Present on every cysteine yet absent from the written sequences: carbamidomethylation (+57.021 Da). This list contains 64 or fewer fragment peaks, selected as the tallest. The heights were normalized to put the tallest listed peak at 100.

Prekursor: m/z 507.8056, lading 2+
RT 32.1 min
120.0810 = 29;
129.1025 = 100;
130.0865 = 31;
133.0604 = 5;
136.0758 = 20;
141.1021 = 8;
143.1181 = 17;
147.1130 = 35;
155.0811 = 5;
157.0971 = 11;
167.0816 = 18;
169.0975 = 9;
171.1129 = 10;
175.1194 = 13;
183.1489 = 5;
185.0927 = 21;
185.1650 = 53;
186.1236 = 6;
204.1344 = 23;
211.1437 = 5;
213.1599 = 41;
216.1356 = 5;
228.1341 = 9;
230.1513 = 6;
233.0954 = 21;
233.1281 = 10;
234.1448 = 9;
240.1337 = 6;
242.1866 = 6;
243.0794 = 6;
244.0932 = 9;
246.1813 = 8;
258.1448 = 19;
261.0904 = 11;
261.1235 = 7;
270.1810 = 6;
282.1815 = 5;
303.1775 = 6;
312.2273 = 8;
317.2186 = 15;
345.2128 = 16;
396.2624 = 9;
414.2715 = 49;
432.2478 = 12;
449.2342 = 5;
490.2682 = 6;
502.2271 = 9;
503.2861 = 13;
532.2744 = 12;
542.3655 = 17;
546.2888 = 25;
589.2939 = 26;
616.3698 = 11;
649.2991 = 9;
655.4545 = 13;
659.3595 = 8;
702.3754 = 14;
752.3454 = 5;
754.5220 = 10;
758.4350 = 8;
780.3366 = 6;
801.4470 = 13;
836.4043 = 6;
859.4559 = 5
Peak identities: 129.1025 = y1-H2O | 130.0865 = y1-NH3 | 147.1130 = y1 | 186.1236 = y2-H2O | 204.1344 = y2 | 233.0954 = a2 | 243.0794 = b2-H2O | 261.0904 = b2 | 317.2186 = y3 | 396.2624 = y4-H2O | 414.2715 = y4 | 542.3655 = y5 | 655.4545 = y6 | 754.5220 = y7
Best hit: EMVIKPLGK, 99%
Modifications: none | Chemical formula: C46H83N11O12S | Precursor mass error: +2.3 ppm | Explained intensity: 37% | Residues whose order the peaks leave open: E1-M2

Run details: Sample details: organism: Clostridium kluyveri-dominated enrichment culture; material: cell pellet; medium: mineral medium. The protein sample was treated with trypsin for digestion. Acquisition: HCD on Q Exactive.